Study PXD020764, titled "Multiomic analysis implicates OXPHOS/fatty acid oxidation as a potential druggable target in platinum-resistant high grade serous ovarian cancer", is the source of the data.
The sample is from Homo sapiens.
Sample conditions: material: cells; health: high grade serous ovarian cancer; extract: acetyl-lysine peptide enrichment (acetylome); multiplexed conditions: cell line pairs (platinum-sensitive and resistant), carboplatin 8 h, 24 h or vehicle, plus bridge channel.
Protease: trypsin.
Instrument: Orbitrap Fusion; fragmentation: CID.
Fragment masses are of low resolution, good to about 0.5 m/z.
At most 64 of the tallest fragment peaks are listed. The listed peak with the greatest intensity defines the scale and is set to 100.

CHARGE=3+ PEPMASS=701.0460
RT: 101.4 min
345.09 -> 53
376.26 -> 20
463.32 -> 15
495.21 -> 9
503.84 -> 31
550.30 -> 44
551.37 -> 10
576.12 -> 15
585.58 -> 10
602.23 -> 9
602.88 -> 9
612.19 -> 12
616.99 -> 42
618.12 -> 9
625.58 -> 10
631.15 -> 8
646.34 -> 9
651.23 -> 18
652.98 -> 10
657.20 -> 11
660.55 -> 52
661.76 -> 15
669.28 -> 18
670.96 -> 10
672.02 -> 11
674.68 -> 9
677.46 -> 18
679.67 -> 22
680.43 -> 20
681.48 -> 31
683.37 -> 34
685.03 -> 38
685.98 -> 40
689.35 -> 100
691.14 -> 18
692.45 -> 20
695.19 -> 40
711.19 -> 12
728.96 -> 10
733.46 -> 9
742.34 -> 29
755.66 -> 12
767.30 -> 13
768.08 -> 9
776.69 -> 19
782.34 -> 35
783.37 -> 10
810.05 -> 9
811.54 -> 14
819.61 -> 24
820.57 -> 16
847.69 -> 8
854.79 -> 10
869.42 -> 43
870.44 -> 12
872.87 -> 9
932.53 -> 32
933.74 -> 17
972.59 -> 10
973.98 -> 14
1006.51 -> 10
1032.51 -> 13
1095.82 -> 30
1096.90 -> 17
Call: (tmt)-MTMLLLYHSTMSSK(tmt), 0.99
Modified residues: a TMT 6/10/11-plex tag on the N-terminus and a TMT 6/10/11-plex tag on K14 | Molecular formula: C87[13C]8H159N19[15N]2O25S3 | Theoretical neutral mass: 2100.1187 Da | Mass error: -1.2 ppm | Intensity explained: 36% | Bonds covered: 8 of 13 | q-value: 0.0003 | Protein: Nuclear mitotic apparatus protein 1 (NUMA1, Q14980) | Organism: Homo sapiens | Order not shown by the fragments: M1-L6
Assignments: 376.26: y1+, 463.32: y2+, 550.30: y3+, 681.48: y4+, 782.34: y5+, 869.42: y6+, 1006.51: y7+, 585.58: y8++, 932.53: b6+, 616.99: b8++, 660.55: b9++, 711.19: b10++, 776.69: b11++, 503.84: y7++ or y11+++, 695.19: precursor-H2O+++, 551.37: y3+ isotope, 783.37: y5+ isotope, 870.44: y6+ isotope